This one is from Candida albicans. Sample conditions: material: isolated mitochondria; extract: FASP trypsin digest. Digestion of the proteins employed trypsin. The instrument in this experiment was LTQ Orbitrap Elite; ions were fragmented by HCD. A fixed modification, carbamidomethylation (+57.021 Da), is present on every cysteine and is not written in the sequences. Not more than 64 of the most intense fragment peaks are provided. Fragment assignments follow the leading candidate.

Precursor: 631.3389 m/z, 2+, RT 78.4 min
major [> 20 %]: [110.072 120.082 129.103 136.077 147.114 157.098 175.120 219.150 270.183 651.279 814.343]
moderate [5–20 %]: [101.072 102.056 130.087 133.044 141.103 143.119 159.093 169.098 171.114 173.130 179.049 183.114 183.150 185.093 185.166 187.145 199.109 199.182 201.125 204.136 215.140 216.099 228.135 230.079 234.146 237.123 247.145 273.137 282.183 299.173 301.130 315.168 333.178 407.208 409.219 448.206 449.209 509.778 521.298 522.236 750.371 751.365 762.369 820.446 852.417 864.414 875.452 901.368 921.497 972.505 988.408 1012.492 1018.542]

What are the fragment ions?
mz,ion
147.114,y1
234.146,y2
521.298,y5
820.446,y8
921.497,y9
1018.542,y10
509.778,y10^2
157.098,b2
130.087,y1-NH3
129.103,a2

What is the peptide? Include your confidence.
GVSPTDAISSLSK
Estimated probability: 0.99

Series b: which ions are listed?
b2.

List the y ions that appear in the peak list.
y1, y2, y5, y8, y9 and y10.

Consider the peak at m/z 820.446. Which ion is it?
That peak, m/z 820.446, is y8: the last 8 residues (DAISSLSK), charge 1+.